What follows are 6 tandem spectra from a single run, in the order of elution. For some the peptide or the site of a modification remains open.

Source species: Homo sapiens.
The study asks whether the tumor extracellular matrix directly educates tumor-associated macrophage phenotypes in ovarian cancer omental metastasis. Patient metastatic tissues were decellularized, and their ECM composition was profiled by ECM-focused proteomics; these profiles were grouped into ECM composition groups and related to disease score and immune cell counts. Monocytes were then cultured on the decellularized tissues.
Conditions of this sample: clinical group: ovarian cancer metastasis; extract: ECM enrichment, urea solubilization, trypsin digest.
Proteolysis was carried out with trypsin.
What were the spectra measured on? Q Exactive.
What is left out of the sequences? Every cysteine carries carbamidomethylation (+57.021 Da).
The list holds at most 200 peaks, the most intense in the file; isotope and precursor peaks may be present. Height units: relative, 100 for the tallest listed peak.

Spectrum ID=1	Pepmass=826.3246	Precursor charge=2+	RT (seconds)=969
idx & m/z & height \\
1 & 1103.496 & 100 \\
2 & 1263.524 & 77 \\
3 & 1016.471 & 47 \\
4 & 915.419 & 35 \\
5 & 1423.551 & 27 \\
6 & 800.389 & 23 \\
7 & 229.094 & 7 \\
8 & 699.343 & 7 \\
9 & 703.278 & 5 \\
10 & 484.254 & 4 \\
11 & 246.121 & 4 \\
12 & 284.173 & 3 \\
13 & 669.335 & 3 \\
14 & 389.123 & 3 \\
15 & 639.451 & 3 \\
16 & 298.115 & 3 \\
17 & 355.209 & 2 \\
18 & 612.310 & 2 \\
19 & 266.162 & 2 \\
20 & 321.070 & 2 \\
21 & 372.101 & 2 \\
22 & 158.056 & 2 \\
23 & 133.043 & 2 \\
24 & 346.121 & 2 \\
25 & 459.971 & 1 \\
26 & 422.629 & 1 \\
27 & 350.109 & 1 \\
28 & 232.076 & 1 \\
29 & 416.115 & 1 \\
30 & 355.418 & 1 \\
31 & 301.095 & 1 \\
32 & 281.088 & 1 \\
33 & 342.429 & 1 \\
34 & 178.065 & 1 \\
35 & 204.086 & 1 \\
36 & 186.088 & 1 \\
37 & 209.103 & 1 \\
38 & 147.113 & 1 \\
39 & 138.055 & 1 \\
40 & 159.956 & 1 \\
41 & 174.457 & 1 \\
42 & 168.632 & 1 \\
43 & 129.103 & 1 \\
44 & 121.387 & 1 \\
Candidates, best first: no confident match

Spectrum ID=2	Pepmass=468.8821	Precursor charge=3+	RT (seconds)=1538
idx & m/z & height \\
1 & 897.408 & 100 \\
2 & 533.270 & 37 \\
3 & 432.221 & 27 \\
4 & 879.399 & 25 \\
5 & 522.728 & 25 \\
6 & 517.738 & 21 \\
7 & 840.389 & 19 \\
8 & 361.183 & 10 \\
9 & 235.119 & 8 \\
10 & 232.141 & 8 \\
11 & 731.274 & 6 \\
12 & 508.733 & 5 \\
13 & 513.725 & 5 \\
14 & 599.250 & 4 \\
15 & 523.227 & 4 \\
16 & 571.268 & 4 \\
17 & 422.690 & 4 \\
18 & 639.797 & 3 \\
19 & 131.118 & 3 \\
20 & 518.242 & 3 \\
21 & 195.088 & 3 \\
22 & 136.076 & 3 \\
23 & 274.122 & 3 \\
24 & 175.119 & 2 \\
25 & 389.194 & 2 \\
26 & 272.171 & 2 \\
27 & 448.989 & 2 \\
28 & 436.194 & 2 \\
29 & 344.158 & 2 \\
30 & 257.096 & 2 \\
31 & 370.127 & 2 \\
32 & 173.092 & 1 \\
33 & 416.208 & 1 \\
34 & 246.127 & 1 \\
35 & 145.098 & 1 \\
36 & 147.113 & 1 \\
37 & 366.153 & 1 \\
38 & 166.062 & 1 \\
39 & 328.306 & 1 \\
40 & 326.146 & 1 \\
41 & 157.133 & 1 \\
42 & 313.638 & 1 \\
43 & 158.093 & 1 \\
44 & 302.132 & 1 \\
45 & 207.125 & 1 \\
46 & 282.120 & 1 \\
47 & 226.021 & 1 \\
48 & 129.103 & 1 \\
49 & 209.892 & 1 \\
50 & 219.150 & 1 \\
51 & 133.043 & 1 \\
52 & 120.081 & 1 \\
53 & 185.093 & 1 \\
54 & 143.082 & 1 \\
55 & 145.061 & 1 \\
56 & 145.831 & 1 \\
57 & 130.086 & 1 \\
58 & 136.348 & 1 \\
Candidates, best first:
1. LCPHGSGYTAEGR (confidence 0.99)
PTMs: only the fixed ones | Protein: Fibrillin-3 (FBN3, Q75N90) | Position in protein: 2350-2362
Ion assignments: 133.043 = immonium C(cam); 136.076 = immonium Y; 145.061 = internal GS; 145.098 = internal TA-CO; 158.093 = y1-NH3; 173.092 = internal TA; 175.119 = y1; 195.088 = internal HG; 207.125 = internal PH-CO; 232.141 = y2; 235.119 = internal PH; 246.127 = a2; 274.122 = b2; 282.120 = internal HGS; 344.158 = y3-NH3; 361.183 = y3; 432.221 = y4; 436.194 = internal PHGSG; 508.733 = y10-H2O++; 513.725 = b10-H2O++; 517.738 = y10++; 518.242 = y10++ iso1; 522.728 = b10++; 523.227 = b10++ iso1; 533.270 = y5; 840.389 = y8; 879.399 = y9-H2O; 897.408 = y9

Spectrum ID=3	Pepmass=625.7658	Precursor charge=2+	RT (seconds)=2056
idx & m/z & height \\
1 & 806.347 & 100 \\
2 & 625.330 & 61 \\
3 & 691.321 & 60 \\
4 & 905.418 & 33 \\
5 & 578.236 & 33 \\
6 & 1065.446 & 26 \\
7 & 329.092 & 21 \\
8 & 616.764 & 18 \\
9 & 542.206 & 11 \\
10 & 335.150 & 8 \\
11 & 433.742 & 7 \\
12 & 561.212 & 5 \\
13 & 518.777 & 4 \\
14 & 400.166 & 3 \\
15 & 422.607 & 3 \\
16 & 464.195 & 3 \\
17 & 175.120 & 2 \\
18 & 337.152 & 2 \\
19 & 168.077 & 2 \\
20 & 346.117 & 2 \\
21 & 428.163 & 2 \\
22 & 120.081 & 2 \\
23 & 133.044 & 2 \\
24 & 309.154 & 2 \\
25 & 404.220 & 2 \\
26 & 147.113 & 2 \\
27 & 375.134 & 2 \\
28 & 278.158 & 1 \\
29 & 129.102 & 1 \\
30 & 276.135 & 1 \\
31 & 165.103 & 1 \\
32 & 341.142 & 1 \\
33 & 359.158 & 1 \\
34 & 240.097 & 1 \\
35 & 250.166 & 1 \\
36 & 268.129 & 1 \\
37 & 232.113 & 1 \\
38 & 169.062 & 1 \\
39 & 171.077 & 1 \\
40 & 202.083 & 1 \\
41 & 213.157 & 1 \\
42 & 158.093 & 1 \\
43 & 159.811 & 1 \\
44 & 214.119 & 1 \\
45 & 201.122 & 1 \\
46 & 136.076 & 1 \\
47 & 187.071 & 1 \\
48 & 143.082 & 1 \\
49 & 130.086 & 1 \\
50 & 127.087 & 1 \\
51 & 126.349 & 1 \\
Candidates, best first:
1. QGCVDINECR (confidence 0.99)
PTMs: only the fixed ones | Protein: Fibrillin-3 (FBN3, Q75N90) | Position in protein: 1151-1160
Ion assignments: 133.044 = immonium C(cam); 158.093 = a2; 168.077 = b2-H2O; 169.062 = b2-NH3; 175.120 = y1; 329.092 = b3-NH3; 335.150 = y2; 346.117 = b3; 375.134 = internal CVD; 428.163 = b4-NH3; 464.195 = y3; 542.206 = b5-H2O; 561.212 = y4-NH3; 578.236 = y4; 616.764 = p-H2O++; 691.321 = y5; 806.347 = y6; 905.418 = y7; 1065.446 = y8

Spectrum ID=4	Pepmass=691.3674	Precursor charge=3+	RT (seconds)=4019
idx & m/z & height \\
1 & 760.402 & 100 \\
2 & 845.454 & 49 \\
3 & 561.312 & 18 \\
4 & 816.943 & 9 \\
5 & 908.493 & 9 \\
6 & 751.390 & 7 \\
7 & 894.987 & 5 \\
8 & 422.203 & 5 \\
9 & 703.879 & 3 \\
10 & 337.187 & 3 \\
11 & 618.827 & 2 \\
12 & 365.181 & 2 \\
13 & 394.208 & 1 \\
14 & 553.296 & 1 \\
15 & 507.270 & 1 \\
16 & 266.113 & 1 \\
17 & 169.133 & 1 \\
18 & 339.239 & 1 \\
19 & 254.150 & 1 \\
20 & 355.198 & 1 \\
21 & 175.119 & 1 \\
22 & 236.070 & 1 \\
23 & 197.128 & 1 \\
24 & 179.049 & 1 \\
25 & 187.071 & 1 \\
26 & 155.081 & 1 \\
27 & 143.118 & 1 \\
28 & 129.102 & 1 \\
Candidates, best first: unidentified

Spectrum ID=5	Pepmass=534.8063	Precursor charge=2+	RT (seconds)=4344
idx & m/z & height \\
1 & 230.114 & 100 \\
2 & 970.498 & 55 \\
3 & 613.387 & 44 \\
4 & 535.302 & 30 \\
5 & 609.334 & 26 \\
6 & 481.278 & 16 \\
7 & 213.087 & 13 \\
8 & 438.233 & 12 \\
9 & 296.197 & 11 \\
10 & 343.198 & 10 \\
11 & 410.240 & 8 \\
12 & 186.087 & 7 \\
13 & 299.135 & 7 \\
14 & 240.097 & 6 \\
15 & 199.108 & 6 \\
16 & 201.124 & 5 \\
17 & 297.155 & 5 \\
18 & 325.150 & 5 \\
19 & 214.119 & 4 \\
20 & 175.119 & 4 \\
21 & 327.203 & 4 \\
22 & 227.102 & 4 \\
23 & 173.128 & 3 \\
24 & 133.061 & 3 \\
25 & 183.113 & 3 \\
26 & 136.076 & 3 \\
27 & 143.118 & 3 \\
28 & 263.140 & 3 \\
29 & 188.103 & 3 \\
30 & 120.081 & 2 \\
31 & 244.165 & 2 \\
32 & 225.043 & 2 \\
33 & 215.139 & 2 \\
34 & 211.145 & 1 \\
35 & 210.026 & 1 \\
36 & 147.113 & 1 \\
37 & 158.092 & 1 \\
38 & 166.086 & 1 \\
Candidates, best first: none found

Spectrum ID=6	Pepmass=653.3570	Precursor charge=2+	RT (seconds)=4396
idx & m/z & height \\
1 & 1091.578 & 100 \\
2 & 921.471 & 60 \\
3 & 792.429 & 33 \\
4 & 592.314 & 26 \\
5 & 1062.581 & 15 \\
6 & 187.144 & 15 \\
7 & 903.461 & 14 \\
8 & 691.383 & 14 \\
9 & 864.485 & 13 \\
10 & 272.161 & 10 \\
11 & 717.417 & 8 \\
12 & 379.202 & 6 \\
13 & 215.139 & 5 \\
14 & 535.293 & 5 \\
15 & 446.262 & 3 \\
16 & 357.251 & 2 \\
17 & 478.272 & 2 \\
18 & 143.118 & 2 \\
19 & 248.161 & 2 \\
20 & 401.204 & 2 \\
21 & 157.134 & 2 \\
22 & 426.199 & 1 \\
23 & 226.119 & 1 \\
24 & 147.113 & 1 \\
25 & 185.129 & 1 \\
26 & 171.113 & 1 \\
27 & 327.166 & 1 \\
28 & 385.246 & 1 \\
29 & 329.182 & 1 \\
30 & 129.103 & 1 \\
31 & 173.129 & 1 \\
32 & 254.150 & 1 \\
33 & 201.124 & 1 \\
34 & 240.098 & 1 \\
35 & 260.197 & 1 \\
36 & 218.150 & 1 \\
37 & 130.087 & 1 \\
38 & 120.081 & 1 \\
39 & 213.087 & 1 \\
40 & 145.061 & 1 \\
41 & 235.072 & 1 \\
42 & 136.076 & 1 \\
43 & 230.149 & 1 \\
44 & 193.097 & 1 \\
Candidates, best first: unassigned